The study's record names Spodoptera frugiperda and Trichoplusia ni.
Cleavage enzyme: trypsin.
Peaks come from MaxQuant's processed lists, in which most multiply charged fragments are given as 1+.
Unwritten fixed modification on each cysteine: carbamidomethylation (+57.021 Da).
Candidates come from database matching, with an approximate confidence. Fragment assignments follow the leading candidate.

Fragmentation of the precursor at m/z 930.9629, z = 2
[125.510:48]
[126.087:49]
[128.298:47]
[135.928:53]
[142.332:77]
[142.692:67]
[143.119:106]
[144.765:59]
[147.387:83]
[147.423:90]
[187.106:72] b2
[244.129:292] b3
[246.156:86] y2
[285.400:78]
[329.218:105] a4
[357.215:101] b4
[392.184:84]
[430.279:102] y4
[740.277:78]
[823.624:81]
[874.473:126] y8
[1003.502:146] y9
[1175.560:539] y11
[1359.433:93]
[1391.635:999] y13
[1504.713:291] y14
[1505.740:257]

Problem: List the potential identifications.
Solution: SVGIISEGN[+0.9840]ETVEDIAAR
Estimated probability: 98%

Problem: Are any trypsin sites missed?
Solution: No missed sites.

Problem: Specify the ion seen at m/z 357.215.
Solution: The annotation at m/z 357.215 is b4, which stands for the first 4 residues (SVGI), charge 1+.

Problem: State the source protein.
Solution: Sodium/potassium-transporting ATPase subunit alpha (LOC118275707, A0A9R0DDX5, Spodoptera frugiperda), residues 648 to 665; the same sequence is also encoded elsewhere (other genes: 3).

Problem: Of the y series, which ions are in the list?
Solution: y2, y4, y8, y9, y11, y13 and y14.